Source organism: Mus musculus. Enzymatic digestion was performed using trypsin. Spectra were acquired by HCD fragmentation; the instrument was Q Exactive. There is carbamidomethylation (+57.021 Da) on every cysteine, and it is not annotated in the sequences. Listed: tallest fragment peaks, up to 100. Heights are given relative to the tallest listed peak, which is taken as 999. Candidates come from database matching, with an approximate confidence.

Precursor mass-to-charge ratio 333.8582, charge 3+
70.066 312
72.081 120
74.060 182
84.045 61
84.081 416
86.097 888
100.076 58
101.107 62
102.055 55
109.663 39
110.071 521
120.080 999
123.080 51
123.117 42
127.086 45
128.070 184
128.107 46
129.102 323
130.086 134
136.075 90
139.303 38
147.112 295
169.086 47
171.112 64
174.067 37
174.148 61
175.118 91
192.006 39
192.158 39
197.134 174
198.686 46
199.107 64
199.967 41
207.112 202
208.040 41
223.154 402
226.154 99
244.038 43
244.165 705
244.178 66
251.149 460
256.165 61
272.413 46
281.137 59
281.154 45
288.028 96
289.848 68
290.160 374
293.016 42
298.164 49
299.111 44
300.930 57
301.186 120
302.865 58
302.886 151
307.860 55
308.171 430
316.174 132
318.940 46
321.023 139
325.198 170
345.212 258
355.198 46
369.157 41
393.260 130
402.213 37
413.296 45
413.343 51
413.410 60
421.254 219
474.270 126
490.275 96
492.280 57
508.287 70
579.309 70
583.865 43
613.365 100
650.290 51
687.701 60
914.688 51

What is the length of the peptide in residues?
Its length is 9 residues.

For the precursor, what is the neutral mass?
Computed: 998.553 Da. Method: (m/z − 1.00728) × 3.

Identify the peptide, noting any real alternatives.
HIGISFTPK (very high)

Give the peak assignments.
70.066,imm(P)
74.060,y1^2+
84.081,imm(K-NH3)
86.097,imm(L/I)
101.107,imm(K)
110.071,imm(H)
120.080,imm(F)
129.102,y1-H2O
130.086,y1-NH3
147.112,y1
171.112,IG internal
199.107,TP internal
223.154,a2
226.154,y2-H2O
244.165,y2
251.149,b2
281.154,y5-H2O^2+
290.160,y5^2+
308.171,b3
345.212,y3
393.260,a4
421.254,b4
474.270,y4-H2O
490.275,b5-H2O
492.280,y4
508.287,b5
579.309,y5

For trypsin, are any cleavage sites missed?
It has none.

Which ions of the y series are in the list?
y1, y2, y3, y4 and y5.